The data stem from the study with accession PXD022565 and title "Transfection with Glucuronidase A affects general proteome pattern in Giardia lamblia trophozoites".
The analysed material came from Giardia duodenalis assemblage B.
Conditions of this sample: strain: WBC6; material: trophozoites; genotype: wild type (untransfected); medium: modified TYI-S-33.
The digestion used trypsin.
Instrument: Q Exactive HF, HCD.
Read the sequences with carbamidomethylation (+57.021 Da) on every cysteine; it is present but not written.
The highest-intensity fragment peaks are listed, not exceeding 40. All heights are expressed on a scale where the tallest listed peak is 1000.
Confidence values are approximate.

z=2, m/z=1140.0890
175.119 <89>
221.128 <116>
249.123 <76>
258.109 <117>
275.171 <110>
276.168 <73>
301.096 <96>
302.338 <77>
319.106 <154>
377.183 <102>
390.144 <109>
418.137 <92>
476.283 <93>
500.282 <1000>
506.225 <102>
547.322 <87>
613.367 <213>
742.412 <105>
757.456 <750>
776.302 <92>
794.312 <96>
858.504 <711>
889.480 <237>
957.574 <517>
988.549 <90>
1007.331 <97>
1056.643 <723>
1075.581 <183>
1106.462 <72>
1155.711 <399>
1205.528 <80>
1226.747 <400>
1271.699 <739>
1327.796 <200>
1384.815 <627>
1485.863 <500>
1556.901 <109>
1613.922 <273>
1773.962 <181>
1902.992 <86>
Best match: TFQECGATGTAVVVTPIASITR - high
Mods: only the fixed ones
Chemical formula: C98H163N27O33S
Precursor mass error: +0.3 ppm
Cleavages seen: 18 of 21
Observed mass: 2278.163 Da
Ions assigned:
175.119 <89> "y1"
221.128 <116> "a2"
249.123 <76> "b2"
258.109 <117> "int(QE)"
275.171 <110> "?"
276.168 <73> "y2"
301.096 <96> "?"
302.338 <77> "?"
319.106 <154> "?"
377.183 <102> "b3"
390.144 <109> "int(CGAT)"
418.137 <92> "int(QEC)"
476.283 <93> "y4"
500.282 <1000> "?"
506.225 <102> "b4"
547.322 <87> "y5"
613.367 <213> "?"
742.412 <105> "?"
757.456 <750> "y7"
776.302 <92> "b7-H2O"
794.312 <96> "b7"
858.504 <711> "y8"
889.480 <237> "?"
957.574 <517> "y9"
988.549 <90> "?"
1007.331 <97> "?"
1056.643 <723> "y10"
1075.581 <183> "?"
1106.462 <72> "b11-H2O"
1155.711 <399> "y11"
1205.528 <80> "b12-H2O"
1226.747 <400> "y12"
1271.699 <739> "?"
1327.796 <200> "y13"
1384.815 <627> "y14"
1485.863 <500> "y15"
1556.901 <109> "y16"
1613.922 <273> "y17"
1773.962 <181> "y18"
1902.992 <86> "y19"